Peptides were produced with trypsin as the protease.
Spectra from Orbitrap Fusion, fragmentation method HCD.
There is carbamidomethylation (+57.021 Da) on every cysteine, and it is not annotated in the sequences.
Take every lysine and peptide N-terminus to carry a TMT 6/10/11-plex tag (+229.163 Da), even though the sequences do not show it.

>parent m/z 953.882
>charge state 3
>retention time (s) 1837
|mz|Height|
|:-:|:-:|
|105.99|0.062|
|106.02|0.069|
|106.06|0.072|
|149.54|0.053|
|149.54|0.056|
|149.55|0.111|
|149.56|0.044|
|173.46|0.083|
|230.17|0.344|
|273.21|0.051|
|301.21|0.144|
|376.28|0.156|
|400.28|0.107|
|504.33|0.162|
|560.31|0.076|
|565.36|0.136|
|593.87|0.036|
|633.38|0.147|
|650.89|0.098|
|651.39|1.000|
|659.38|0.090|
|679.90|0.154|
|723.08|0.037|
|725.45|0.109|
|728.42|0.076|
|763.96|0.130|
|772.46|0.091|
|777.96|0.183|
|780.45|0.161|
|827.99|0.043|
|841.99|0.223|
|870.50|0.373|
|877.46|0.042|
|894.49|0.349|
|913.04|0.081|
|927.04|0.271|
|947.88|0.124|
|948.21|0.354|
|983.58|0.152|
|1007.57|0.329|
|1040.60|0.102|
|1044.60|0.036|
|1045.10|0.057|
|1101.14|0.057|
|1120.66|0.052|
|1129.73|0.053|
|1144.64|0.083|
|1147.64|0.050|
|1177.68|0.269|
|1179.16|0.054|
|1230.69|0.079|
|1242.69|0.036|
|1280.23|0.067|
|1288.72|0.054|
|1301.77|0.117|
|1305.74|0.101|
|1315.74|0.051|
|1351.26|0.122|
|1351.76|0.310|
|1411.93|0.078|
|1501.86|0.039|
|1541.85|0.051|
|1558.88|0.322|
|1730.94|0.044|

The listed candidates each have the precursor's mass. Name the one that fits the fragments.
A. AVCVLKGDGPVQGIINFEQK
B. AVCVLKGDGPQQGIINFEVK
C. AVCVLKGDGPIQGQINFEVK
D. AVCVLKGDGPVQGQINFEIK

The answer is A, AVCVLKGDGPVQGIINFEQK. How many b and y ions does each candidate match? 35 for A, 21 for B, 21 for C and 27 for D.

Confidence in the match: 0.99
Matched peaks: {"230.17": "cleaved tag", "273.21": "a1", "301.21": "b1", "376.28": "y1", "400.28": "b2", "504.33": "y2", "560.31": "b3", "565.36": "b6 2+", "593.87": "b7 2+", "633.38": "y3", "651.39": "b8 2+", "659.38": "b4", "679.90": "b9 2+", "728.42": "b10 2+", "772.46": "b5", "777.96": "b11 2+", "780.45": "y4", "841.99": "b12 2+", "870.50": "b13 2+", "877.46": "y5-NH3", "894.49": "y5", "927.04": "b14 2+", "947.88": "parent-H2O 3+", "948.21": "parent-NH3 3+", "983.58": "b15 2+", "1007.57": "y6", "1040.60": "b16 2+", "1044.60": "y15 2+", "1045.10": "y15 2+ isotope", "1101.14": "y16 2+", "1120.66": "y7", "1129.73": "b6", "1177.68": "y8", "1230.69": "y18 2+", "1242.69": "b19 2+", "1280.23": "y19 2+", "1288.72": "y9-NH3", "1301.77": "b8", "1305.74": "y9", "1501.86": "y11", "1541.85": "y12-NH3", "1558.88": "y12", "1730.94": "y14"}